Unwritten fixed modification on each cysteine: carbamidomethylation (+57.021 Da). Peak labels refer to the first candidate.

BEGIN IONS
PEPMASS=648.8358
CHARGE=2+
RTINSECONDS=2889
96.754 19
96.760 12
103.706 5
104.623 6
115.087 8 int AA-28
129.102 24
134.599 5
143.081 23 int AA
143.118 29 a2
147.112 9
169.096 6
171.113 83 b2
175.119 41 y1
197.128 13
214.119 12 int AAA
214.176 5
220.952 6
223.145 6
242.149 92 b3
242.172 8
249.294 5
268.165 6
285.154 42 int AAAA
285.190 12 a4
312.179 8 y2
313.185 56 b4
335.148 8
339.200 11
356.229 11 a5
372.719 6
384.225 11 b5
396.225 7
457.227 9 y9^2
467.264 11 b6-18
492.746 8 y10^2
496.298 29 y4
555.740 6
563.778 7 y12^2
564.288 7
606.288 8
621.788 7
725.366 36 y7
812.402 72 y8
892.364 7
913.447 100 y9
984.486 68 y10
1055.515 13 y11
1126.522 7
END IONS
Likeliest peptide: VAAAATSGGDAIHR
Probability correct: 99%
PTMs: none | Monoisotopic mass: 1295.6582 Da | Mass error: -0.9 ppm | Intensity explained: 79% | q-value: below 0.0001 | Order not shown by the fragments: V1-A2, G8-D10, A11-I12

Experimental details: The sample material stems from Trichoplax sp. H2. Recorded for this sample: material: whole animals. Peptides were generated by digestion with trypsin. Mass spectrometer: Q Exactive. Fragmentation method: HCD.